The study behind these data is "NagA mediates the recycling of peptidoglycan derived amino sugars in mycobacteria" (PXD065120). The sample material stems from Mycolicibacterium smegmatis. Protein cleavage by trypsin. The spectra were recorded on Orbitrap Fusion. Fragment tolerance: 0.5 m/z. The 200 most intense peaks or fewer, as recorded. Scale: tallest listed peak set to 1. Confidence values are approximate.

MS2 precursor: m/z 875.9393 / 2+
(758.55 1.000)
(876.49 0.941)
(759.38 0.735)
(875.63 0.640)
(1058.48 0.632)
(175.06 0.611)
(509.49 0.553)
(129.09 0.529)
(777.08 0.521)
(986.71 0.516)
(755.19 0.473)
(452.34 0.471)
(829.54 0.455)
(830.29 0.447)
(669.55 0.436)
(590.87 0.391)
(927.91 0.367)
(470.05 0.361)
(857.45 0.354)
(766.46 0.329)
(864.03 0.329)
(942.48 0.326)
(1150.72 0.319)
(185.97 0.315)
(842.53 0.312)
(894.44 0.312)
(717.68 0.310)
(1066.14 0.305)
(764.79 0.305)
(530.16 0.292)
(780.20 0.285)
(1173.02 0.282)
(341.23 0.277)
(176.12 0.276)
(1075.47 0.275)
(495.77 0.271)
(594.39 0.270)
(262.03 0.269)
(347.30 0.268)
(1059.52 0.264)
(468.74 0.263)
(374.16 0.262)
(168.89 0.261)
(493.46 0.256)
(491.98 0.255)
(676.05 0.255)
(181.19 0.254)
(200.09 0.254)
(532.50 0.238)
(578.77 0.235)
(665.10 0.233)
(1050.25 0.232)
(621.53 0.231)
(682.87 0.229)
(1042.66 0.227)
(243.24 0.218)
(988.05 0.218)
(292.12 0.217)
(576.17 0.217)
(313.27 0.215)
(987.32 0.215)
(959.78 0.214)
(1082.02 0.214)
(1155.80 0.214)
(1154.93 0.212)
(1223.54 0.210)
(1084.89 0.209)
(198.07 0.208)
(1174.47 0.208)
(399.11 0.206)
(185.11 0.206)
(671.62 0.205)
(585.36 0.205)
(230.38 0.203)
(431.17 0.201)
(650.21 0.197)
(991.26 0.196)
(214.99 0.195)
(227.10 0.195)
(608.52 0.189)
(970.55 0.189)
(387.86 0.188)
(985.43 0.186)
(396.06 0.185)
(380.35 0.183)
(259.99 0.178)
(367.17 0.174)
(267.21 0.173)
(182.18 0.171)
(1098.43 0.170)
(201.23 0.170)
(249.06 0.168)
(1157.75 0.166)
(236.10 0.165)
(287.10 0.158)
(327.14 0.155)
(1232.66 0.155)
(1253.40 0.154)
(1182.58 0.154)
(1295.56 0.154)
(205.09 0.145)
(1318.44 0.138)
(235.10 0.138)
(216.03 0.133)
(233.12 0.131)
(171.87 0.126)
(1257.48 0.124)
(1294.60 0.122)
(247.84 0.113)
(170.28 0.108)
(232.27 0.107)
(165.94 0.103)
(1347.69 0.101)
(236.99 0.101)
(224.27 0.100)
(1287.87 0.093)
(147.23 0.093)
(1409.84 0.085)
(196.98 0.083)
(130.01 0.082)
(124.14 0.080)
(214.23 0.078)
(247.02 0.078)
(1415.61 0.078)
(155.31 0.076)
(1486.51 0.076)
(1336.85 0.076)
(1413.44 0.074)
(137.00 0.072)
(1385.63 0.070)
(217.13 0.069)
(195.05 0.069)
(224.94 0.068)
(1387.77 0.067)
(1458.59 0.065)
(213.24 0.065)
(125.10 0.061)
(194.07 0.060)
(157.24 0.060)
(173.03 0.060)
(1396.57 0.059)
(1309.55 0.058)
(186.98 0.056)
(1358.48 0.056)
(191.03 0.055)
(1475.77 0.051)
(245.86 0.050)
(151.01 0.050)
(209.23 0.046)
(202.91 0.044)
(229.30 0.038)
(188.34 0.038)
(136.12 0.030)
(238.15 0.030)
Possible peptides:
  EIATLM(ox)DTPIGTVMSR, probability 90%
Modified residues: oxidation on M6
Formula: C73H127N19O26S2
Mass error: -0.0 ppm
Protein's organism: Mycolicibacterium smegmatis
Neutral mass: 1749.864 Da
Residues the ladder does not order: E1-I2, A3-T4, M6-I10, G11-M14
Ion assignments:
| m/z | ion |
|---|---|
| 157.24 | y1-H2O |
| 175.06 | y1 |
| 214.99 | a2 |
| 224.94 | b2-H2O |
| 243.24 | b2 |
| 262.03 | y2 |
| 650.21 | y6 |
| 755.19 | y14++ |
| 970.55 | b9-H2O |
| 1223.54 | y11 |
| 1336.85 | y12 |